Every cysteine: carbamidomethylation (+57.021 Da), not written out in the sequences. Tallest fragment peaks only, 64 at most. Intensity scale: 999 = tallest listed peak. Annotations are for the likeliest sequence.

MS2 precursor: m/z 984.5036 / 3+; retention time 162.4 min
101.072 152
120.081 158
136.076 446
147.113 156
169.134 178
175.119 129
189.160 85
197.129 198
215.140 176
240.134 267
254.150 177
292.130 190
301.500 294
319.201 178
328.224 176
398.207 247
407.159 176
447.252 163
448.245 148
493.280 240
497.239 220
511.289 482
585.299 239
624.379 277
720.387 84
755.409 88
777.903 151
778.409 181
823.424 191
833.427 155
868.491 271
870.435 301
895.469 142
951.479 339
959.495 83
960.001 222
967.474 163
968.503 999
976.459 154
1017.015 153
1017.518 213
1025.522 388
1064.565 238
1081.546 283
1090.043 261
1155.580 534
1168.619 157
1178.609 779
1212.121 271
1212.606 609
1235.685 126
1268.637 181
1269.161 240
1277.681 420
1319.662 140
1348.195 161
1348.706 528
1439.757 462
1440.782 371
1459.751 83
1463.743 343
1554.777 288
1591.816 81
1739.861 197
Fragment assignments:
- y1, 147.113
- y3, 319.201
- y4, 448.245
- y5, 585.299
- y8, 868.491
- y10, 1168.619
- y13, 1439.757
- y13²⁺, 720.387
- y14, 1554.777
- y14²⁺, 777.903
- y16, 1739.861
- y16²⁺, 870.435
- y18²⁺, 968.503
- y19²⁺, 1025.522
- y20²⁺, 1090.043
- y21²⁺, 1155.580
- y22²⁺, 1212.121
- y23²⁺, 1268.637
- b12, 1212.606
- y15-NH3²⁺, 833.427
- y18-H2O²⁺, 959.495
- y18-NH3²⁺, 960.001
- y19-NH3²⁺, 1017.015
- y20-NH3²⁺, 1081.546
- b3-H2O, 240.134
- b5-H2O, 398.207
- b6-H2O, 511.289
- b7-H2O, 624.379
- b8-H2O, 755.409
- int(PV-CO), 169.134
- int(PV), 197.129
- int(TL), 215.140
- int(PVG), 254.150
- int(TLL), 328.224
- int(LLHE), 493.280
- int(PVGQN[Deamidated]), 497.239
- immonium Q, 101.072
- immonium Y, 136.076
- y14²⁺ isotope, 778.409
- y19-NH3²⁺ isotope, 1017.518
Top candidate: GTVGTLLMENPVGQN[Deamidated]GLTYHGLLHETAK (confidence 0.99)
Chemical formula: C129H207N35O42S | Calculated monoisotopic mass: 2950.4859 Da | Matched intensity: 65% | Cleavages seen: 15 of 27 | Protein: Isoleucine--tRNA ligase, cytoplasmic (IARS, A0A8V1AAK5) | Position in protein: 1208-1235 | Taxon: Gallus gallus | Precursor neutral mass: 2950.489 Da

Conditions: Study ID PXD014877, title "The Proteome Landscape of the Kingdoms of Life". Sample details: organism: Gallus gallus; fraction: high-pH fraction 7. The protease here was trypsin. The fragmentation method was HCD, and the measurements were made on Q Exactive.